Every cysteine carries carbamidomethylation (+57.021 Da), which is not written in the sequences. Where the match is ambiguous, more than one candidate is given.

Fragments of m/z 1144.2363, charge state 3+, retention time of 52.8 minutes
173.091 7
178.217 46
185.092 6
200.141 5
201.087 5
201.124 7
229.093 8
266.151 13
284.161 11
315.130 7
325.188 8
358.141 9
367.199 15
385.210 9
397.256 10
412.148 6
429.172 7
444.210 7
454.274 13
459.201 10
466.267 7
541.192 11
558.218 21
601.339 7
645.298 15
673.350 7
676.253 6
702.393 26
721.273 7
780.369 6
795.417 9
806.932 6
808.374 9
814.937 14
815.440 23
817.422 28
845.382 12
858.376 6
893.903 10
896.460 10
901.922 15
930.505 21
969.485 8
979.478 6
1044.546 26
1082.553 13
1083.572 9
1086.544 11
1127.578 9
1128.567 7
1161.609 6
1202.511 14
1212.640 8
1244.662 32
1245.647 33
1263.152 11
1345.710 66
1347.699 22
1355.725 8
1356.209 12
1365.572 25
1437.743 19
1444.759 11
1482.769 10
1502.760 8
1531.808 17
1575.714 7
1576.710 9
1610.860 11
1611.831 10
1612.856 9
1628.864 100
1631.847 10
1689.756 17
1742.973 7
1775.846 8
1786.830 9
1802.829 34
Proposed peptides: {"AENNEYSVTGHYPLNLPSVTVTNLDTFGHLK": 0.99}
PTMs: none | Chemical formula: C153H232N40O50 | Theoretical neutral mass: 3429.6841 Da | Matched intensity: 65% | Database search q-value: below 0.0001 | Source protein: Neurabin-1 (PPP1R9A, Q9ULJ8) | Location: 223-253 | Species: Homo sapiens | Stretches of unproven order: A1-E2, S7-H11, P13-L14, S18-V19, V21-T22, H29-K31
What each peak is: 1628.864 [y15]; 1345.710 [y12]; 1802.829 [b16]; 1244.662 [y11]; 817.422 [y7]; 702.393 [y6]; 1044.546 [y9]; 1365.572 [b12]; 815.440 [y15^2+i]; 930.505 [y8]; 558.218 [b5]; 1689.756 [b15]; 1531.808 [y14]; 901.922 [b16^2]; 814.937 [y15^2]; 1202.511 [b11]; 454.274 [y4]; 266.151 [int PSV-H2O]; 845.382 [b15^2]; 1610.860 [y15-H2O]; 284.161 [int PSV]; 541.192 [b5-NH3]; 459.201 [int TGHY]; 397.256 [y3]; 1611.831 [y15-NH3]; 1127.578 [y10-H2O]; 385.210 [int PSVT]; 1576.710 [b14+i]; 325.188 [int PLN]; 229.093 [int NN]; 1355.725 [y25^2]; 601.339 [y5]; 1575.714 [b14]; 1128.567 [y10-NH3]; 673.350 [y12^2]; 315.130 [b3]; 444.210 [int TNLD]; 173.091 [a2]; 429.172 [b4]; 201.124 [int VT]; 721.273 [b6]; 185.092 [int PS]; 412.148 [b4-NH3]; 201.087 [b2]

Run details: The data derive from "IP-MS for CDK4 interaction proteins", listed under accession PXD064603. The specimen is from Homo sapiens. Recorded for this sample: strain: HEK-293T; material: cells; genotype: Flag-CDK4 overexpression; treatment: anti-Flag immunoprecipitation; time: 48 h after transfection; extract: Flag M2-agarose pull-down, SDS-PAGE. The digesting enzyme was trypsin. Fragmentation: HCD; instrument: Orbitrap Fusion Lumos.